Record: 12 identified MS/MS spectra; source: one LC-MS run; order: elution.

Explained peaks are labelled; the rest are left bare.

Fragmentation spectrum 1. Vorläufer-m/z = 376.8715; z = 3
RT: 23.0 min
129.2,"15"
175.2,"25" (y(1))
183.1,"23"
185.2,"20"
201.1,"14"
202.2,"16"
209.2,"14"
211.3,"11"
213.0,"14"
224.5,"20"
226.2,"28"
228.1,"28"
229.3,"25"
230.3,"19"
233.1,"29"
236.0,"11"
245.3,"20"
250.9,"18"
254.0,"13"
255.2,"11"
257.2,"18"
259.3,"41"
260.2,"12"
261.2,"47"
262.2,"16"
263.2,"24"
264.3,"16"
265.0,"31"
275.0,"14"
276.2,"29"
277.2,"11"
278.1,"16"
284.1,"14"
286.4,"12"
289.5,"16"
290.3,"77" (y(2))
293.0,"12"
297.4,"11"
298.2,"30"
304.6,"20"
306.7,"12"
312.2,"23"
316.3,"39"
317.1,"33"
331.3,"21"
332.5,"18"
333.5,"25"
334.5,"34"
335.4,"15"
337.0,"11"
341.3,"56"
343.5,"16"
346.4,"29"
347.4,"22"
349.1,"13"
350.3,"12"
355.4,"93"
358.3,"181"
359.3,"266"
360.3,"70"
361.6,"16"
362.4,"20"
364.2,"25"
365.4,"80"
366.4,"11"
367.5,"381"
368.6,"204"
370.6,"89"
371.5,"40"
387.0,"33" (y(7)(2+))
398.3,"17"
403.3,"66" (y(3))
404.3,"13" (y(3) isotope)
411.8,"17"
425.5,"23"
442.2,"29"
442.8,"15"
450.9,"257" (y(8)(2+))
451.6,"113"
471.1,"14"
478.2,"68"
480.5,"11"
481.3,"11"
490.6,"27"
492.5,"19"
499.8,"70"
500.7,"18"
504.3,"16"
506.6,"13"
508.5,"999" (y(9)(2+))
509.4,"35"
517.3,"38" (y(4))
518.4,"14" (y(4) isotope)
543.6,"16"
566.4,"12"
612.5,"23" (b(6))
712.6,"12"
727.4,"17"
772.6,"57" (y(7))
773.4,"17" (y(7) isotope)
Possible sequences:
  IDKPSANIDR, probability 0.98
Calculated mass: 1127.5935 Da; Bonds covered: 7 of 9; Protein's organism: Butyrivibrio fibrisolvens

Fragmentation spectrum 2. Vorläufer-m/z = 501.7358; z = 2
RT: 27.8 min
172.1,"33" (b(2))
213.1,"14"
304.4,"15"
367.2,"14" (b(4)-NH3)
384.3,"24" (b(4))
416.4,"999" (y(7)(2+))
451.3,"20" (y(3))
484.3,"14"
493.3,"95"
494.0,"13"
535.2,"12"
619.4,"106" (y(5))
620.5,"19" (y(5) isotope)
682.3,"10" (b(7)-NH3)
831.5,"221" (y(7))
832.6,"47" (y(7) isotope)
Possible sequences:
  GNPDPAFER, probability 0.99
Calculated mass: 1001.4567 Da; Bonds covered: 3 of 8

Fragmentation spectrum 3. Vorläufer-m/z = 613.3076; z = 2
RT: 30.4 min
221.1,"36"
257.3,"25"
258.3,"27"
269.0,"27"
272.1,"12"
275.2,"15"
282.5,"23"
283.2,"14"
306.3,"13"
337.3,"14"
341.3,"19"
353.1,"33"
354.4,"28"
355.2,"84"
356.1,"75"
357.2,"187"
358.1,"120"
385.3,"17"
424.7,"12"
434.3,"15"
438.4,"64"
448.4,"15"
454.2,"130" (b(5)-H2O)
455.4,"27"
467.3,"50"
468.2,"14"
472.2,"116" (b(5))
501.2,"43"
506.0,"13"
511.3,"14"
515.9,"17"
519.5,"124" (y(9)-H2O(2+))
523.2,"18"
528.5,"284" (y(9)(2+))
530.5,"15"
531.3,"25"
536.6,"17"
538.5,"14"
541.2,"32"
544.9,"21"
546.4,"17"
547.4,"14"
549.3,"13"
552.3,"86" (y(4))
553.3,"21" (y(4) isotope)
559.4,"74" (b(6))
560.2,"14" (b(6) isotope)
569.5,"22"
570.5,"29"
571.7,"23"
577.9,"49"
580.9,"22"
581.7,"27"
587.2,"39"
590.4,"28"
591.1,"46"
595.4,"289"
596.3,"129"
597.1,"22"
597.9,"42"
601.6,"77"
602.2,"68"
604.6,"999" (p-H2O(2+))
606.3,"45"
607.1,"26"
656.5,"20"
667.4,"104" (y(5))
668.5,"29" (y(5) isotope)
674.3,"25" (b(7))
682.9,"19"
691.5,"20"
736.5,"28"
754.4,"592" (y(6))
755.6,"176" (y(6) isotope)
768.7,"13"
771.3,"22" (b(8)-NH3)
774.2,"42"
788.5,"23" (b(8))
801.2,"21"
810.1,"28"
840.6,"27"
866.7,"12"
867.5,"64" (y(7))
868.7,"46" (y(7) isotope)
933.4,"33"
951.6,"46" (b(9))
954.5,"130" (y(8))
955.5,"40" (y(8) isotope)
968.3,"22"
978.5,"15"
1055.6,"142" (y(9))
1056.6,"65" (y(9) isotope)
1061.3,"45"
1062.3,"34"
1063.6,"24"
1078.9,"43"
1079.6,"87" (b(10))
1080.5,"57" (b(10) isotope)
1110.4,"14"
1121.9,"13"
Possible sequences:
  AVTSLSDNYQK, probability 0.99
Calculated mass: 1224.5986 Da; Bonds covered: 9 of 10; Protein's organism: Butyrivibrio fibrisolvens

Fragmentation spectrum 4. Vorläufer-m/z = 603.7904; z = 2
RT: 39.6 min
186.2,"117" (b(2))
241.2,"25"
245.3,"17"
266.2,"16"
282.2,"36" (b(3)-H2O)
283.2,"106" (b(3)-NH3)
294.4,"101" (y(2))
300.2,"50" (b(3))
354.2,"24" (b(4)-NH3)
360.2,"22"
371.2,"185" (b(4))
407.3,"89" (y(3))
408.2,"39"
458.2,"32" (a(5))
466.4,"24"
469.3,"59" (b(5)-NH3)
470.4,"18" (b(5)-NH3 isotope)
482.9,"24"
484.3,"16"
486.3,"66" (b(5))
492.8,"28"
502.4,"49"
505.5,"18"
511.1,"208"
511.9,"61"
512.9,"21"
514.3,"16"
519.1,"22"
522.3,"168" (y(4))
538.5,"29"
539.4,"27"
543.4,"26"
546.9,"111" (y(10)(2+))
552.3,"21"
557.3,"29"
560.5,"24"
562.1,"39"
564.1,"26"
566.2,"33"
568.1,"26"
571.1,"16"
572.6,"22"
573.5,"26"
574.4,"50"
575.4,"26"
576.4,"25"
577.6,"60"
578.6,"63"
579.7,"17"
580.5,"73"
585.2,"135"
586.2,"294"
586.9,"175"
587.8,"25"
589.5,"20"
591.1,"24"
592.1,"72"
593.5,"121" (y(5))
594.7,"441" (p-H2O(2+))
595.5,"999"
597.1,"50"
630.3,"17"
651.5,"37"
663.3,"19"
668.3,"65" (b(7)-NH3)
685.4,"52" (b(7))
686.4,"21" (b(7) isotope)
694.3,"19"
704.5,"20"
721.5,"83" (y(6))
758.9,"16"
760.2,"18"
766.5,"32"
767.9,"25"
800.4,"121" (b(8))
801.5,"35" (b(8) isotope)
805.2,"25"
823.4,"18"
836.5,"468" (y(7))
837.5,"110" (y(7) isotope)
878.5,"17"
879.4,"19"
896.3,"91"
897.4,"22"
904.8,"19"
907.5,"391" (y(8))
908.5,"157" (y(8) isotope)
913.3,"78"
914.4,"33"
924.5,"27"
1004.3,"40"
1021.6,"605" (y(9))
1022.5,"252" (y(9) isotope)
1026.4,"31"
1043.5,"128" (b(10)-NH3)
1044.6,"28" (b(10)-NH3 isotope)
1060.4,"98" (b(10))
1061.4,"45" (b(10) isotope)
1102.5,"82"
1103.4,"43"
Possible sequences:
  NANADQADLFK, probability 0.99
Calculated mass: 1205.5677 Da; Bonds covered: 10 of 10; Protein's organism: Butyrivibrio fibrisolvens

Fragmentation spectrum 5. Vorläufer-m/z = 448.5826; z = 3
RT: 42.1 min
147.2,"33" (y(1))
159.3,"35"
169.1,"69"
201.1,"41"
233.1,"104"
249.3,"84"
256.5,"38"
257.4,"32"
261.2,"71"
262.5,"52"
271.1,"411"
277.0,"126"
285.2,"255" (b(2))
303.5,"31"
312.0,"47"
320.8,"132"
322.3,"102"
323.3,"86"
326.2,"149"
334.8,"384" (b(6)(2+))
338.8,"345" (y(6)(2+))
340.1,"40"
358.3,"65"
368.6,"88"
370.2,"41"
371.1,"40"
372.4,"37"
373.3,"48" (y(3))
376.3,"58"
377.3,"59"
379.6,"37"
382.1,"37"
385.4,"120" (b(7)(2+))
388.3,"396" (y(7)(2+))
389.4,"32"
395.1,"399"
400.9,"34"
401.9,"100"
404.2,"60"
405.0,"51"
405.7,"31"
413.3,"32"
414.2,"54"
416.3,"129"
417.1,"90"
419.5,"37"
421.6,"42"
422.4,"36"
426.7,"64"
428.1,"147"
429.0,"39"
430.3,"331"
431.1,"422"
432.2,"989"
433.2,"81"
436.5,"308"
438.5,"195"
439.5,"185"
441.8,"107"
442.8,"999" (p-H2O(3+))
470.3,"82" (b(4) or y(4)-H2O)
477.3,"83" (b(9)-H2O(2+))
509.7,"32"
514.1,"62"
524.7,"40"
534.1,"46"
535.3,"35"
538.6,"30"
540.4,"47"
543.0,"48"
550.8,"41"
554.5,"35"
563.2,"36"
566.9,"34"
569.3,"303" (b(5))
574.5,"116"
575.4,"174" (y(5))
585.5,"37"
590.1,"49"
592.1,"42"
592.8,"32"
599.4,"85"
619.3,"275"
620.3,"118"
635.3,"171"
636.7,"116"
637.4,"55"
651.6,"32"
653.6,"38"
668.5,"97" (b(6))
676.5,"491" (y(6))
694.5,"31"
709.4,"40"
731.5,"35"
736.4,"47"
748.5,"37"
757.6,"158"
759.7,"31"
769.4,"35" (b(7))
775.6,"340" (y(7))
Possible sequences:
  FHNAVVTSDLIK, probability 0.99
Calculated mass: 1342.7245 Da; Bonds covered: 6 of 11; Protein's organism: Butyrivibrio fibrisolvens

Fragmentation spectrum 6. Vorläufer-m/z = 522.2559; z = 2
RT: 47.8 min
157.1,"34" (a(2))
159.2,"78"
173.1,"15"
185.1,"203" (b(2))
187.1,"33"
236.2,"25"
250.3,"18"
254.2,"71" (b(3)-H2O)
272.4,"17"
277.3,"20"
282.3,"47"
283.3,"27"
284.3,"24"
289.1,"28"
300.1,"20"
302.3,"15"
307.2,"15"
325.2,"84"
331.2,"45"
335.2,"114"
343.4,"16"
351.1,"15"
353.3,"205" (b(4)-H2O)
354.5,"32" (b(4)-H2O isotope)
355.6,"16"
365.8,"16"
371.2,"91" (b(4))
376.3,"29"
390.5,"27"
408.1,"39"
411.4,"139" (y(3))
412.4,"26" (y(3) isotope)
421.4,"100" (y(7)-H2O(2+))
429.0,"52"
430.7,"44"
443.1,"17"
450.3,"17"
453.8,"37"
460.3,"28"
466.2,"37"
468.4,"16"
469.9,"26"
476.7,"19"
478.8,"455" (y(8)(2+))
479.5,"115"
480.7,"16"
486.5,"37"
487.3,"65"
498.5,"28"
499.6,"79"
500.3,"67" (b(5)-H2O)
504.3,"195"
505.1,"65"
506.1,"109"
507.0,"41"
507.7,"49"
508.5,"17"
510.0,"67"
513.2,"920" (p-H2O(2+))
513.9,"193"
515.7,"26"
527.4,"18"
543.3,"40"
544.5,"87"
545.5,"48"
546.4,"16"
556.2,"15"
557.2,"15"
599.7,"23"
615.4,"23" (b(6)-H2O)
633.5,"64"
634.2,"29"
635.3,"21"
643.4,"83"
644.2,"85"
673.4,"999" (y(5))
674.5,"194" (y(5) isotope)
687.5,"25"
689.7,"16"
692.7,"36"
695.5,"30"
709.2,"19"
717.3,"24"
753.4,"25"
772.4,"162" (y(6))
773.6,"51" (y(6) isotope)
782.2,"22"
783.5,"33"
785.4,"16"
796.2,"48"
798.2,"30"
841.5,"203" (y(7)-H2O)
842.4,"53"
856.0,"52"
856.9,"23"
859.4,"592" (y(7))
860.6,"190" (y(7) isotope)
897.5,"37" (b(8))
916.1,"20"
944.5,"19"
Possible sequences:
  SPSVFDYTK, probability 0.99
Calculated mass: 1042.4971 Da; Bonds covered: 6 of 8; Protein's organism: Butyrivibrio fibrisolvens

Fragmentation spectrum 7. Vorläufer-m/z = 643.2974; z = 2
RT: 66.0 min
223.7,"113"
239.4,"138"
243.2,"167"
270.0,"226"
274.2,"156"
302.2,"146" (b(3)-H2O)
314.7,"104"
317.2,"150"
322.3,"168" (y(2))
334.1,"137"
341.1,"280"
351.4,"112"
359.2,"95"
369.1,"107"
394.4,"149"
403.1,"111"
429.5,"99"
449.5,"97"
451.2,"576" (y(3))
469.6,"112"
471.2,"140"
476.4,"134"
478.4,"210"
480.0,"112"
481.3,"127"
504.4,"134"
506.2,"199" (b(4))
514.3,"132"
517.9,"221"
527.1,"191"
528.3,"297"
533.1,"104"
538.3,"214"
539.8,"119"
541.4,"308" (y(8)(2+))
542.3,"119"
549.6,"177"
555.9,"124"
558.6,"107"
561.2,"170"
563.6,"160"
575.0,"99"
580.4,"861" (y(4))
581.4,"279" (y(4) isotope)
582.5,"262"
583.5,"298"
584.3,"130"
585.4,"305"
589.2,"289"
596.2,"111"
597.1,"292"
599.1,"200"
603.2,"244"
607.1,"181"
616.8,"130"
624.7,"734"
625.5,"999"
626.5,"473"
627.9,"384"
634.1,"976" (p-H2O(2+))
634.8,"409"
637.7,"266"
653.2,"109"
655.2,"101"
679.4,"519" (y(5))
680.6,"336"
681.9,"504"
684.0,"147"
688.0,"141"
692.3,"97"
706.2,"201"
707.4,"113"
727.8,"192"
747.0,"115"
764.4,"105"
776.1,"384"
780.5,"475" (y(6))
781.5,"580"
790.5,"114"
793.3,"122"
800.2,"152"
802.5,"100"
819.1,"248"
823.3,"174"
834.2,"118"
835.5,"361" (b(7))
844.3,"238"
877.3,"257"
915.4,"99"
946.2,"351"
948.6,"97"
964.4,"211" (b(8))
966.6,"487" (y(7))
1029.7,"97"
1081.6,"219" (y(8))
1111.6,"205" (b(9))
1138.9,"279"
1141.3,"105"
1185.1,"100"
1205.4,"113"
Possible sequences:
  FGDWTVEEFR, probability 0.99
Calculated mass: 1284.5775 Da; Bonds covered: 8 of 9; Protein's organism: Butyrivibrio fibrisolvens

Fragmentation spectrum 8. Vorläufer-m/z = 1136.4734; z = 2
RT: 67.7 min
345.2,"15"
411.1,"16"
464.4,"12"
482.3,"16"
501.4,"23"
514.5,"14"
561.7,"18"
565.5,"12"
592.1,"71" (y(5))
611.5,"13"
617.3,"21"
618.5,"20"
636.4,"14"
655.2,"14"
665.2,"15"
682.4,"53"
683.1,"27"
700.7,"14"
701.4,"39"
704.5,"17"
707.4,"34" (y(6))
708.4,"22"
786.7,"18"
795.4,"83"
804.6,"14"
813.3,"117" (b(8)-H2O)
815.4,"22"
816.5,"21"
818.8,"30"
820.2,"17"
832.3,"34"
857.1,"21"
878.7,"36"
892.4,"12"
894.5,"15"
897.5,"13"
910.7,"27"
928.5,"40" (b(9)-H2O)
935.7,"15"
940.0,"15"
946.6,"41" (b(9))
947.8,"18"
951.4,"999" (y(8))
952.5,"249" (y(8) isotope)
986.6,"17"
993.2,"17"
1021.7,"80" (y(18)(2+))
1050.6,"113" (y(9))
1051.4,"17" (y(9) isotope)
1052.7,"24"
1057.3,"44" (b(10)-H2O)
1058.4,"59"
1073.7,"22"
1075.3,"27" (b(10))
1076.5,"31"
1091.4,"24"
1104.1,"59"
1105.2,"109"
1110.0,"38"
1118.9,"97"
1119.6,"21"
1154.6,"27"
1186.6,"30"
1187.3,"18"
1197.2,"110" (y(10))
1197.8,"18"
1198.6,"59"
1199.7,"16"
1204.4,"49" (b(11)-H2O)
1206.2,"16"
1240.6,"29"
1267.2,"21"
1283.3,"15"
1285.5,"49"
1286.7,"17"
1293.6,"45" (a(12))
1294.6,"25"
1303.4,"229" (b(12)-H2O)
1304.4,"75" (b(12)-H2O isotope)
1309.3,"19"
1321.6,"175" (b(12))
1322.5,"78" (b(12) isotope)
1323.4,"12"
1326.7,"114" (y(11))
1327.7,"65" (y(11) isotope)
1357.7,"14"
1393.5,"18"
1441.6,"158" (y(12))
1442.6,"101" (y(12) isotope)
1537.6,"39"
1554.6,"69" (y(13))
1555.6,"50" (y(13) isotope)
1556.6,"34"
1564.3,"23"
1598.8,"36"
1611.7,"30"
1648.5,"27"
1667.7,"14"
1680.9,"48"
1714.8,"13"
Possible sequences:
  ETGDDSILDEM[Oxidation]VPFDNDESK, probability 0.99
Calculated mass: 2270.9373 Da; Bonds covered: 9 of 19; Protein's organism: Butyrivibrio fibrisolvens

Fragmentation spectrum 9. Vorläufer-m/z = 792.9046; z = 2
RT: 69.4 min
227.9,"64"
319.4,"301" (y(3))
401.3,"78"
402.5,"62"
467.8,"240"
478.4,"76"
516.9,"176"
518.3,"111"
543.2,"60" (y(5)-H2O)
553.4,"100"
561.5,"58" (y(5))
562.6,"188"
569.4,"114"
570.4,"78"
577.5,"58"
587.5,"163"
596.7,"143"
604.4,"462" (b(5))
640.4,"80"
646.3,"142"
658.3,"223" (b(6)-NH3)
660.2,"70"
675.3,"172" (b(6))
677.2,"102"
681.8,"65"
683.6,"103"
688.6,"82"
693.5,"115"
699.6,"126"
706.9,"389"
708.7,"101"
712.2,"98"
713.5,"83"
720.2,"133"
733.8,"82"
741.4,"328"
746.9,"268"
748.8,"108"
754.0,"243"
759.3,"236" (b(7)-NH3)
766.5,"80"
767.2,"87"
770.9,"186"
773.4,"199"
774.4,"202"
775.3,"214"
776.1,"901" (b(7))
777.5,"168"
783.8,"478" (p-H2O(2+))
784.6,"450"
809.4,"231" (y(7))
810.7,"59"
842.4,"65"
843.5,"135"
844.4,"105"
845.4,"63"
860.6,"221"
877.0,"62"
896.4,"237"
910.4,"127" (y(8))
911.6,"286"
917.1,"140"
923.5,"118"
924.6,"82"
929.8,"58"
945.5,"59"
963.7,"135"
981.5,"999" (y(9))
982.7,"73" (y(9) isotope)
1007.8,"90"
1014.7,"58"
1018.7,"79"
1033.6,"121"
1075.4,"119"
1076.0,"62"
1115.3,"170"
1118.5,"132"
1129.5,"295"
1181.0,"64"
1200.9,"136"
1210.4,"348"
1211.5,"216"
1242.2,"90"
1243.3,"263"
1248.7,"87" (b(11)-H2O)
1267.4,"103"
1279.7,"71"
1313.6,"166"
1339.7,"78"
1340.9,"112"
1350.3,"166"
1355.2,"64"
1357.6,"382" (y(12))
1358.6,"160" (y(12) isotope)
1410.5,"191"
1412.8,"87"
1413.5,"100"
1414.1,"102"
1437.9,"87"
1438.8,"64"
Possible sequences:
  NLDNFATTFEITAK, probability 0.90
Calculated mass: 1583.7831 Da; Bonds covered: 6 of 13; Protein's organism: Butyrivibrio fibrisolvens

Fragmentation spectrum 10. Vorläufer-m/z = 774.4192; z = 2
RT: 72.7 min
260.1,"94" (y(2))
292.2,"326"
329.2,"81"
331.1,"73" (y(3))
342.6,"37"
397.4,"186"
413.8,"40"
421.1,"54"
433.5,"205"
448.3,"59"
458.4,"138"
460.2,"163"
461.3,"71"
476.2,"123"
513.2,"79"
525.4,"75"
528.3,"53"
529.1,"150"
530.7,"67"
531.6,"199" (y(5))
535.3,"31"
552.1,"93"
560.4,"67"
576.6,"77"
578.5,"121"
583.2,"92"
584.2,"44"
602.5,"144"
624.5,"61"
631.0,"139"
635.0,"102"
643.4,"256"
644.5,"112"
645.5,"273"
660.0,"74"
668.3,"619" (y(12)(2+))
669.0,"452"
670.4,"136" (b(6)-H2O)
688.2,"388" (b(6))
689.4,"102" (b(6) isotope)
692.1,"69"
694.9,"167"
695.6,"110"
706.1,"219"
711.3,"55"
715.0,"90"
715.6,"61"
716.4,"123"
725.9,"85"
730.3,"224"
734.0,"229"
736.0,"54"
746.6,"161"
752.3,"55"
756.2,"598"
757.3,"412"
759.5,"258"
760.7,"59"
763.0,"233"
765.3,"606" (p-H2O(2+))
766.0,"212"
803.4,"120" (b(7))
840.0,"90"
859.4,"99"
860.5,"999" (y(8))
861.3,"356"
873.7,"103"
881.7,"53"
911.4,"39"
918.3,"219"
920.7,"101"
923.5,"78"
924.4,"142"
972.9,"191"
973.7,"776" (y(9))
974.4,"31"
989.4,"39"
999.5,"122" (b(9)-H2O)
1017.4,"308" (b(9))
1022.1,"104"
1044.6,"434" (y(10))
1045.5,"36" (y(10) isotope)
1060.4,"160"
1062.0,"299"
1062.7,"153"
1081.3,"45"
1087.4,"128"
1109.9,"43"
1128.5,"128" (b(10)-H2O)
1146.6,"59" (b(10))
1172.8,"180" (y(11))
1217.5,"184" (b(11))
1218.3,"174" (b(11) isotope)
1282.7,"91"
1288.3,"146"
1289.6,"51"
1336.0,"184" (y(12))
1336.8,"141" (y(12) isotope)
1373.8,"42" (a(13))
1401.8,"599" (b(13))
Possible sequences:
  VIYQAIDDVEAALK, probability 0.99
Calculated mass: 1546.8243 Da; Bonds covered: 11 of 13; Protein's organism: Butyrivibrio fibrisolvens

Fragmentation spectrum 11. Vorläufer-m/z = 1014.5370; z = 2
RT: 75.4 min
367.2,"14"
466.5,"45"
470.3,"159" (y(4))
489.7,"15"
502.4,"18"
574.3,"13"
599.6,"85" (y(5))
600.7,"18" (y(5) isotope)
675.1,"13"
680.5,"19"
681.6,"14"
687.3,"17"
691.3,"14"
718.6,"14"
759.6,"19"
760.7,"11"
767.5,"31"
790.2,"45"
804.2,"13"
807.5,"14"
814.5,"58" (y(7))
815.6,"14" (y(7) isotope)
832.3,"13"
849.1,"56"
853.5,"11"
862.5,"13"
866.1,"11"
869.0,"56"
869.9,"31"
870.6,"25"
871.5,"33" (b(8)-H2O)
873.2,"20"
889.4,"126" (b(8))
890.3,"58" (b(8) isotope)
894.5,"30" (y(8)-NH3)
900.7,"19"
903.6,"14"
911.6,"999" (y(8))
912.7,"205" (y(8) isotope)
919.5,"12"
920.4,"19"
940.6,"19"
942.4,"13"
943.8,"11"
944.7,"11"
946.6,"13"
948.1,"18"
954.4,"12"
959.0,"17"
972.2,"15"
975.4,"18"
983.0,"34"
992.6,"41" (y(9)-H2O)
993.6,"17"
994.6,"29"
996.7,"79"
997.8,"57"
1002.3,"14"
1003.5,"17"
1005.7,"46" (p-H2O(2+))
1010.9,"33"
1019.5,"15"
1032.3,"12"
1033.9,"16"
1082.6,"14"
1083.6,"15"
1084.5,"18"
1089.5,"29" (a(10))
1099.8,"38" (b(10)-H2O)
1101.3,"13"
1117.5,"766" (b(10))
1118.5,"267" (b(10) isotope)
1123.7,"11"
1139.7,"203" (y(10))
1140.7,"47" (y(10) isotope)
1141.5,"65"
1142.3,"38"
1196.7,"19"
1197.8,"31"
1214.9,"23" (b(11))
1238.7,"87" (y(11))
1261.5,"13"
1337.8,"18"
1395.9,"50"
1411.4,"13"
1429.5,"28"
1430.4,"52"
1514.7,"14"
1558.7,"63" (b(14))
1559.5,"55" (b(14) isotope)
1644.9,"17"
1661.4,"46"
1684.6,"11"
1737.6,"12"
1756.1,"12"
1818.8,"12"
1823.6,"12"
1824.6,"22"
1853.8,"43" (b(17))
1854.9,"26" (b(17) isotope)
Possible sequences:
  DIYALDVVEVPTNEPVVR, probability 0.99
Calculated mass: 2027.0575 Da; Bonds covered: 7 of 17; Protein's organism: Butyrivibrio fibrisolvens

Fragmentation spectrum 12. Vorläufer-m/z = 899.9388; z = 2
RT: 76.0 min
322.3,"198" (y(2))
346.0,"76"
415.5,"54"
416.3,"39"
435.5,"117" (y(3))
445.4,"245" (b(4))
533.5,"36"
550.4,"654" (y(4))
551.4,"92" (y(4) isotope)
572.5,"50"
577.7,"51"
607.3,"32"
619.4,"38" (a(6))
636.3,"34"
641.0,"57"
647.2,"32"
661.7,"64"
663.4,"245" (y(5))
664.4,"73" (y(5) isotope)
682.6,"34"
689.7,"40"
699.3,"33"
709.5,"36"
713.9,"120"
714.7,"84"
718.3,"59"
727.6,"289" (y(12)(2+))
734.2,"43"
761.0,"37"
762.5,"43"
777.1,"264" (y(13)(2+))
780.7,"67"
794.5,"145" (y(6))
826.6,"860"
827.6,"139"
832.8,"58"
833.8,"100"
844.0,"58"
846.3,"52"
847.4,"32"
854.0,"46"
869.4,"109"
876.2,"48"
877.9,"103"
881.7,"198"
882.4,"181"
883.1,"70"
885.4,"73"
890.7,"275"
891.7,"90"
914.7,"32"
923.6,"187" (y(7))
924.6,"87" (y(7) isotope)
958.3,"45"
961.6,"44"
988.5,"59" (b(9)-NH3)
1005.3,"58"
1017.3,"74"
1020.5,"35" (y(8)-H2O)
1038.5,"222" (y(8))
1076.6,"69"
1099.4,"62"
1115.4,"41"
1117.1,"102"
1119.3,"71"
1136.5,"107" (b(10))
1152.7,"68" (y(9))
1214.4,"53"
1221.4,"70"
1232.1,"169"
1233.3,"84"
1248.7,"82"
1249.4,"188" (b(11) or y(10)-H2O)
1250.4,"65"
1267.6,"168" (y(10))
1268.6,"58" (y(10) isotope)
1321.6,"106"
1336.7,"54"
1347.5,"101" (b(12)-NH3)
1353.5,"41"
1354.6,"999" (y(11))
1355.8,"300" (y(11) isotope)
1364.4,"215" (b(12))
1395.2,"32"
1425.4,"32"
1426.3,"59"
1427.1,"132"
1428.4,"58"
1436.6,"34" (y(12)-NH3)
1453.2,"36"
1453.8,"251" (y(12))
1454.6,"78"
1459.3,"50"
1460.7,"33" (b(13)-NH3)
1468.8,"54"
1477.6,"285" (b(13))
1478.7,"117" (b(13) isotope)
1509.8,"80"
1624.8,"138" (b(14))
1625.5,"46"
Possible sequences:
  VFVVSDNDEMLDIFR, probability 0.99
Calculated mass: 1797.8607 Da; Bonds covered: 13 of 14; Protein's organism: Butyrivibrio fibrisolvens

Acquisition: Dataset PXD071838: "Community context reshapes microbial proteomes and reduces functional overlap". Pellets sonicated, supernatant proteins enriched with StrataClean beads; SDS-PAGE lanes cut and in-gel digested (pairwise pellets: S-Trap plus basic pH RP fractionation). C18 nanoLC 100 min gradient, CID on LTQ Orbitrap, Orbitrap Velos Pro or Orbitrap Elite. Peptides were produced with trypsin as the protease. The method of fragmentation was CID. Expect fragment mass errors of up to 0.5 m/z.